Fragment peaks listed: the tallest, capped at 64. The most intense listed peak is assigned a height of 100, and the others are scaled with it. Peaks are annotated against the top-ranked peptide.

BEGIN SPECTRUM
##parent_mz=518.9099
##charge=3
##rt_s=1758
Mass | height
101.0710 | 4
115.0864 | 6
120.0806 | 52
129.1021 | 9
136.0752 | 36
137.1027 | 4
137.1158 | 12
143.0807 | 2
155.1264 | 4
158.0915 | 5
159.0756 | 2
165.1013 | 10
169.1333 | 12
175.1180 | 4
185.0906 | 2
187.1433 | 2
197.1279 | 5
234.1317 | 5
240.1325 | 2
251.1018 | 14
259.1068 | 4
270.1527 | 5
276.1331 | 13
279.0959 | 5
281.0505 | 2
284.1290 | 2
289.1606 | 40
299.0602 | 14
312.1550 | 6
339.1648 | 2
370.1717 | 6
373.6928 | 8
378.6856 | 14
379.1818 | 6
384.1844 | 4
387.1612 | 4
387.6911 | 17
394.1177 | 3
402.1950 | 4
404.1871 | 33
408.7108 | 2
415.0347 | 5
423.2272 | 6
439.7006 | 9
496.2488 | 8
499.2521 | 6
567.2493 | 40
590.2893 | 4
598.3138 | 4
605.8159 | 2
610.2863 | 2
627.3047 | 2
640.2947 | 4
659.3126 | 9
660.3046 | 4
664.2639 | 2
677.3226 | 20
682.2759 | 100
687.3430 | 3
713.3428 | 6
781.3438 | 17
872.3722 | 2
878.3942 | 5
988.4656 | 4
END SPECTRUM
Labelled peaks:
| m/z | ion |
|---|---|
| 175.1180 | y1 |
| 289.1606 | y3 |
| 404.1871 | y4 |
| 567.2493 | y5 |
| 284.1290 | y5^2 |
| 682.2759 | y6 |
| 781.3438 | y7 |
| 878.3942 | y8 |
| 439.7006 | y8^2 |
| 640.2947 | y12^2 |
| 276.1331 | b2 |
| 590.2893 | b5 |
| 677.3226 | b6 |
| 339.1648 | b6^2 |
| 387.6911 | b7^2 |
| 988.4656 | b9 |
| 158.0915 | y1-NH3 |
| 387.1612 | y4-NH3 |
| 664.2639 | y6-H2O |
| 259.1068 | b2-NH3 |
| 659.3126 | b6-H2O |
| 378.6856 | b7-H2O^2 |
| 379.1818 | b7-NH3^2 |
| 169.1333 | int PV-CO |
| 185.0906 | int SP |
| 197.1279 | int PV |
| 251.1018 | int DY-CO |
| 279.0959 | int DY |
| 312.1550 | int PVD |
| 402.1950 | int KGES |
| 101.0710 | imm(Q) |
| 120.0806 | imm(F) |
| 136.0752 | imm(Y) |
Possible peptides:
1) FQKGESPVDYDGGR (0.99)
Modifications: none
Formula: C67H99N19O24
Calculated monoisotopic mass: 1553.7110 Da
Mass error: -2.0 ppm
Intensity explained: 77%
Precursor neutral mass: 1553.708 Da
Residues whose order the peaks leave open: F1-Q2, K3-E5

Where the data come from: organism=Homo sapiens. Experimental condition: extract: whole proteome; method: triplex SILAC (light/medium/heavy), basic reversed-phase fractionation, Q Exactive; silac mix: light lenalidomide 1 uM, medium lenalidomide 10 uM, heavy DMSO; fraction: 13. The method of fragmentation was HCD.